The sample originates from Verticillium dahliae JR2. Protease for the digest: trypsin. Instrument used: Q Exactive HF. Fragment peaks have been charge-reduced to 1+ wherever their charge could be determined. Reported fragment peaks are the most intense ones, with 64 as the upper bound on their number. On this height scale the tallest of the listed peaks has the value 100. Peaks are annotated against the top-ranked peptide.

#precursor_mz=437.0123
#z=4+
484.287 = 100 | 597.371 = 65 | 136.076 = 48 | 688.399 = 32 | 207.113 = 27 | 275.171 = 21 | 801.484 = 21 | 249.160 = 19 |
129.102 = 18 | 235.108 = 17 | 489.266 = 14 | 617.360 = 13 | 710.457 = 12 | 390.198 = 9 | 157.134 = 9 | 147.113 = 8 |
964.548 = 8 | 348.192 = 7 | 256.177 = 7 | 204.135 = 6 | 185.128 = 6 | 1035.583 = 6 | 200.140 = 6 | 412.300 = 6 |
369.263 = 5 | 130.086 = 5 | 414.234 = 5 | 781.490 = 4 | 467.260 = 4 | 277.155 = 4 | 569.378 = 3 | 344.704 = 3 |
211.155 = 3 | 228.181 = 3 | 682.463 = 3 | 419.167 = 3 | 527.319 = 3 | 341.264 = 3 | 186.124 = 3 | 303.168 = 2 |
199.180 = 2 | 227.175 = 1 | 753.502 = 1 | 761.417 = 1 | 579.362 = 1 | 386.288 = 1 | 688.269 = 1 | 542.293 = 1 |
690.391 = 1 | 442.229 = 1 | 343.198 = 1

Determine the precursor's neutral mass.
1744.020 Da. Working: subtract the proton mass 1.00728 from the m/z, then multiply by 4.

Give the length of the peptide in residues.
16 residues long.

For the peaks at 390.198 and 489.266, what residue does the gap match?
Delta = 99.068; match: valine (V) (residue mass 99.068).

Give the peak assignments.
147.11 is y1 +K | 204.14 is y2 +G | 275.17 is y3 +A | 390.20 is y4 +D | 489.27 is y5 +V | 617.36 is y6 +K | 688.40 is y7 +A | 344.70 is y7^2+ | 801.48 is y8 +I | 964.55 is y9 +Y | 1035.58 is y10 +A | 256.18 is b2 +RV | 369.26 is b3 +L | 484.29 is b4 +D | 597.37 is b5 +L | 710.46 is b6 +L | 781.49 is b7 +A | 129.10 is y1-H2O | 130.09 is y1-NH3 | 186.12 is y2-H2O | 467.26 is b4-NH3 | 579.36 is b5-H2O | 228.18 is a2 | 341.26 is a3 | 569.38 is a5 | 682.46 is a6 | 753.50 is a7 | 157.13 is internal LA-CO | 185.13 is internal LA | 199.18 is internal LL-CO | 200.14 is internal AK | 207.11 is internal AY-CO | 227.18 is internal LL | 235.11 is internal AY | 249.16 is internal YI-CO | 277.16 is internal YI | 343.20 is internal KVD | 348.19 is internal LAY | 414.23 is internal AKVD | 136.08 is immonium Y

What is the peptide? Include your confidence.
#1 RVLDLLAYIAKVDAGK (99%)

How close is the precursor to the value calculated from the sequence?
Against the calculated m/z of 437.0135, the error is -2.6 ppm.

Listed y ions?
y1, y2, y3, y4, y5, y6, y7, y8, y9 and y10.